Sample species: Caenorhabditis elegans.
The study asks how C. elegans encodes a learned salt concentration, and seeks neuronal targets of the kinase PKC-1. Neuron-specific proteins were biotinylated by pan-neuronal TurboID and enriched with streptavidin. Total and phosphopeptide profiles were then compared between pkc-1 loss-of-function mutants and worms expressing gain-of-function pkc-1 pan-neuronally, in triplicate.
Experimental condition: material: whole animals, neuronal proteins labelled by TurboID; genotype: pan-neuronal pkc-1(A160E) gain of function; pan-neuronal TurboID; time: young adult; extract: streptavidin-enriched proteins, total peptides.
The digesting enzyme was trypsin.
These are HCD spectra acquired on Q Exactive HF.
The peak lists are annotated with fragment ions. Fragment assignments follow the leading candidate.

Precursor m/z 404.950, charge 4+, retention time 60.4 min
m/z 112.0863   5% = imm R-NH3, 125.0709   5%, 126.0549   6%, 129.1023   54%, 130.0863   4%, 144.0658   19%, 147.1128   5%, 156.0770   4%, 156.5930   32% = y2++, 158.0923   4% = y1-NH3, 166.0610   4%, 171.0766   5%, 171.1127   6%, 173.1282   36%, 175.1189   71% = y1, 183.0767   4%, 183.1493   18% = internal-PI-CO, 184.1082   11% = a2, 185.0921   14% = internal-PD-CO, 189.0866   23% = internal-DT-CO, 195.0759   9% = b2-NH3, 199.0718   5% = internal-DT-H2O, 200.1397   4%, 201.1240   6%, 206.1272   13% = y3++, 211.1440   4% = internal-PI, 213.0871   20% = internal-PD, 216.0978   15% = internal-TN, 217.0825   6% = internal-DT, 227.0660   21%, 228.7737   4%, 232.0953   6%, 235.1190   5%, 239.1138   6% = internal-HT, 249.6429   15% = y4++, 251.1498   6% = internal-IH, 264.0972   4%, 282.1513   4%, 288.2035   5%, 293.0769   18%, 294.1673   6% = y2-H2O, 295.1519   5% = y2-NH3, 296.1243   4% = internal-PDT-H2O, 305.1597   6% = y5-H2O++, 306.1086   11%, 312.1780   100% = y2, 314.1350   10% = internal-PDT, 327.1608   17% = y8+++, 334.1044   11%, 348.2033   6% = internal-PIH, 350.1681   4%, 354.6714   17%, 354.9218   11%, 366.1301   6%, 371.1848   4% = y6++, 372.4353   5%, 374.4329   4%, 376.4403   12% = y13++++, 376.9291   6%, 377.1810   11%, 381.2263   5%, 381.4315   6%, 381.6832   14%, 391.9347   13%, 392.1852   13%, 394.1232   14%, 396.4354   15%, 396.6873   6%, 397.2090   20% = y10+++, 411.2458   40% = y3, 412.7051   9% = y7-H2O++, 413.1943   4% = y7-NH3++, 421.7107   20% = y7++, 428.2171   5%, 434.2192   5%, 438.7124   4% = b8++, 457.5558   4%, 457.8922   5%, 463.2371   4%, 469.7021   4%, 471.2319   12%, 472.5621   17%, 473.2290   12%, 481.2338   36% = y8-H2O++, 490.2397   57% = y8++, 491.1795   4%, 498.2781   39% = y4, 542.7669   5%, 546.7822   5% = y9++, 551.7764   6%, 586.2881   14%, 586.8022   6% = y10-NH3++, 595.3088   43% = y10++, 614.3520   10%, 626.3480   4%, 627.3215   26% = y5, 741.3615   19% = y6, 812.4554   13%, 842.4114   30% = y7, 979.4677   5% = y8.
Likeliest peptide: NPDTPIHTNESVHR
Assignment confidence: 99%
Backbone bonds with an ion: 11 of 13
Protein: Eukaryotic translation initiation factor 3 subunit I (eif-3.I, Q965S8)
Location: 177-190
Protein's organism: Caenorhabditis elegans
Precursor neutral mass: 1615.771 Da
Order taken from the database: P2-T4